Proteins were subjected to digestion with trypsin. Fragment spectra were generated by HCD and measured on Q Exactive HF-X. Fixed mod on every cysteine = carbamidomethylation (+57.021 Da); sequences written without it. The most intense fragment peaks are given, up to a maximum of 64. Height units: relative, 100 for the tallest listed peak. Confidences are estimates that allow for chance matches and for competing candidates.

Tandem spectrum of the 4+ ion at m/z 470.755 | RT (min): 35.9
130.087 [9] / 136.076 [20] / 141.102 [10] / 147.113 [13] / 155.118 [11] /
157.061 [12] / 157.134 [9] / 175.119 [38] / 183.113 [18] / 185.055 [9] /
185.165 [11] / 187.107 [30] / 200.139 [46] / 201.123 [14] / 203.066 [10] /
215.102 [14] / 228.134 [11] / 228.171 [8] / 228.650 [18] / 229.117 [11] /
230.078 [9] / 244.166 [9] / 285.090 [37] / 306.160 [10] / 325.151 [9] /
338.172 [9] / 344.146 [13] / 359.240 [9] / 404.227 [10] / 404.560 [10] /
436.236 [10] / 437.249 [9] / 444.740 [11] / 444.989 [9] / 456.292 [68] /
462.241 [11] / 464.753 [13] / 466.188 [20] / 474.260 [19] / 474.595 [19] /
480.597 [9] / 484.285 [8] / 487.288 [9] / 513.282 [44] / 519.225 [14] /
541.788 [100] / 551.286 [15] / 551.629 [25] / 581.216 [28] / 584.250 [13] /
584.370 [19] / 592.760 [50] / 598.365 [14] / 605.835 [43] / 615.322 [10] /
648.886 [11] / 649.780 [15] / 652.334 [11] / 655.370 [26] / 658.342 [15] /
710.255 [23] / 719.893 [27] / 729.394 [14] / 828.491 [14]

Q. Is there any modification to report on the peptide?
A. None to report.

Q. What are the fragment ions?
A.
| m/z | ion |
|---|---|
| 175.119 | y1 |
| 200.139 | a2 |
| 228.134 | b2 |
| 325.151 | b3-H2O |
| 344.146 | int. DVE |
| 404.227 | y12+++ |
| 404.560 | y12+++ 13C |
| 437.249 | y13+++ |
| 464.753 | y9++ |
| 513.282 | y10++ |
| 541.788 | y11++ |
| 551.629 | y16+++ |
| 605.835 | y12++ |
| 652.334 | b6-H2O |
| 655.370 | y13++ |
| 719.893 | y14++ |

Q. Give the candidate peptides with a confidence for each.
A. NLDVEVKGPGPGRESAVR [near certain, 99%]

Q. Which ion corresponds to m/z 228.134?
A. At m/z 228.134 the ion is b2, which denotes the first 2 residues (NL), charge 1+.